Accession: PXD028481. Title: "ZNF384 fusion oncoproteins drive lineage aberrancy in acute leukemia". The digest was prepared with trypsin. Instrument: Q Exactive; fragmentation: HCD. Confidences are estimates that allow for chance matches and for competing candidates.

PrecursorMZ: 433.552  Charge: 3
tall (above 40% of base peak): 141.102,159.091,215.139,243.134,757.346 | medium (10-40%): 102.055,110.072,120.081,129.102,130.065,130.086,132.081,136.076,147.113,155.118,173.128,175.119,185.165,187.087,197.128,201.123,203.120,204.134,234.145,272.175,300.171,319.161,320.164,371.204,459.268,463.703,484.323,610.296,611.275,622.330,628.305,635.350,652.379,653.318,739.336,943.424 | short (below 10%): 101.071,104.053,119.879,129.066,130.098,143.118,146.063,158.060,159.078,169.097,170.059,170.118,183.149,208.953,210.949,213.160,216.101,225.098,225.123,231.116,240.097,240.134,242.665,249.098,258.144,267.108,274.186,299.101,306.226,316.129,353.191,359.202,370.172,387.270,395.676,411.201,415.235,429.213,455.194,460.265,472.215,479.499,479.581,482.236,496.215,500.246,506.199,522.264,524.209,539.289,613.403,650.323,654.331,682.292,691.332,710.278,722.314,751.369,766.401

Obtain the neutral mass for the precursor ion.
Result 1297.634 Da; calc: (m/z − 1.00728) × 3.

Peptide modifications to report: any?
None.

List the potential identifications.
IELWEQEHSK
Estimated confidence: 99%
Alternative assignments: none close

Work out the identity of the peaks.
y1 (147.113), y2 (234.145), y3 (371.204), y4 (500.246), y5 (628.305), y6 (757.346), y7 (943.424), y7^2 (472.215), b2 (243.134), y1-18 (129.102), y1-17 (130.086), y3-18 (353.191), y4-18 (482.236), y5-18 (610.296), y5-17 (611.275), y6-18 (739.336), y6-18^2 (370.172), y7-17^2 (463.703), b2-18 (225.123), a2 (215.139), int HS (225.098), int EH-18 (249.098), int EH (267.108), int LW-28 (272.175), int LW (300.171), int WE (316.129), int ELW-18 (411.201), int ELW (429.213), int EQEH (524.209), imm Q (101.071), imm E (102.055), imm H (110.072), imm W (159.091)

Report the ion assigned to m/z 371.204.
That peak, m/z 371.204, is y3: the last 3 residues (HSK), charge 1+.